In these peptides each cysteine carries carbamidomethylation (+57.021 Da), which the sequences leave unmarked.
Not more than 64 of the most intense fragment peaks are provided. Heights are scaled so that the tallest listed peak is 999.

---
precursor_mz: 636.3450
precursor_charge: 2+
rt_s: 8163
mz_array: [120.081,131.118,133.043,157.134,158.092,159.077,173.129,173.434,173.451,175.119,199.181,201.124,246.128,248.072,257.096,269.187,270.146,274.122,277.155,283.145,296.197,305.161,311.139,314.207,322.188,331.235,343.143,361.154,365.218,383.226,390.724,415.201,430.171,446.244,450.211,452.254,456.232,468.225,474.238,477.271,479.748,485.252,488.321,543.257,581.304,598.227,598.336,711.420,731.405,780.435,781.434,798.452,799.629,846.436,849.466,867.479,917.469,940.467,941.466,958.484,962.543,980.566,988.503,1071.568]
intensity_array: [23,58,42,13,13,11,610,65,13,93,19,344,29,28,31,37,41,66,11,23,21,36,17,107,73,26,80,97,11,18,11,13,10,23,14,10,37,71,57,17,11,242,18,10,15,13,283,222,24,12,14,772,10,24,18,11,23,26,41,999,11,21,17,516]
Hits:
#1 SLLCSLIYFR, probability 99%
Modifications: only the fixed ones; Error: +0.8 ppm; Share of listed intensity explained: 89%; Bonds covered: 8 of 9; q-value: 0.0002; Species: Mus musculus; Precursor neutral mass: 1270.675 Da; Residues the ladder does not order: S1-L2
Peak assignments:
| m/z | ion |
|---|---|
| 120.081 | Imm-F |
| 133.043 | Imm-C(cam) |
| 158.092 | y1-NH3 |
| 173.129 | a2 |
| 175.119 | y1 |
| 201.124 | b2 |
| 246.128 | internal LC-CO |
| 248.072 | internal CS |
| 274.122 | internal LC |
| 277.155 | internal IY |
| 283.145 | internal YF-CO |
| 296.197 | b3-H2O |
| 305.161 | y2-NH3 |
| 311.139 | internal YF |
| 314.207 | b3 |
| 322.188 | y2 |
| 343.143 | internal LCS-H2O |
| 361.154 | internal LCS |
| 390.724 | y6-H2O++ |
| 446.244 | a4 |
| 456.232 | b4-H2O |
| 468.225 | y3-NH3 |
| 474.238 | b4 |
| 477.271 | internal SLIY |
| 479.748 | y7++ |
| 485.252 | y3 |
| 543.257 | b5-H2O |
| 581.304 | y4-NH3 |
| 598.336 | y4 |
| 711.420 | y5 |
| 780.435 | y6-H2O |
| 798.452 | y6 |
| 940.467 | y7-H2O |
| 958.484 | y7 |
| 1071.568 | y8 |

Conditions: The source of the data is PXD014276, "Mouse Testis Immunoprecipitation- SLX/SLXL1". Sampled organism(s): Mus musculus. The peptides come from proteins digested with trypsin. How were the ions fragmented? By HCD.